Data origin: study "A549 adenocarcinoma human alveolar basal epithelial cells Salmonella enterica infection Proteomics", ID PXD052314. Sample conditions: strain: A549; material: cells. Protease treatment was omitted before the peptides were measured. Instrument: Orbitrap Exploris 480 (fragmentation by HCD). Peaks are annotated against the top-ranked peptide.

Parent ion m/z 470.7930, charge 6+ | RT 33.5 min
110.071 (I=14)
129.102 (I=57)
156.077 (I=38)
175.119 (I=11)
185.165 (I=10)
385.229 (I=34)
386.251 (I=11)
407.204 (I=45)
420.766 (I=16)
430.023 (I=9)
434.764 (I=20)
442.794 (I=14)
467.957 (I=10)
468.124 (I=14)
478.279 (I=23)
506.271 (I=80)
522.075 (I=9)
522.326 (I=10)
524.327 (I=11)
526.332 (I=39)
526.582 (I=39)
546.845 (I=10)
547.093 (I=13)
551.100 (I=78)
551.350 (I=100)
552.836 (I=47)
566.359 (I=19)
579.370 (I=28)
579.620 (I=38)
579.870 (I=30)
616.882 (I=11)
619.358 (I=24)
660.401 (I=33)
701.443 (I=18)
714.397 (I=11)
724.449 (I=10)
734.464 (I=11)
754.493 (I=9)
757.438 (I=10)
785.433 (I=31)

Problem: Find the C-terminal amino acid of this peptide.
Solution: R = arginine.

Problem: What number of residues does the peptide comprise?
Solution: Peptide length = 24 residues.

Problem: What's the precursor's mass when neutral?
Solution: From (m/z − 1.00728) × 6 we get 2818.714 Da.

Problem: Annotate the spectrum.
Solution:
| m/z | ion |
|---|---|
| 175.119 | y1 |
| 386.251 | y6++ |
| 442.794 | y7++ |
| 524.327 | y8++ |
| 552.836 | y9++ |
| 616.882 | y10++ |
| 660.401 | y11++ |
| 724.449 | y12++ |
| 701.443 | y18+++ |
| 734.464 | y19+++ |
| 407.204 | b3 |
| 506.271 | b4 |
| 619.358 | b5 |
| 478.279 | a4 |
| 467.957 | precursor-NH3^6 |
| 468.124 | precursor-NH3^6 isotope |

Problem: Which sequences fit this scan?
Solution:
* RYSVIVKSRGIIKSKGYILQAKRR: firm

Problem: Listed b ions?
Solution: b3, b4 and b5.

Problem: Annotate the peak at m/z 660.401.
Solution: Ion y11++ is the peak at m/z 660.401: the last 11 residues (SKGYILQAKRR), charge 2+.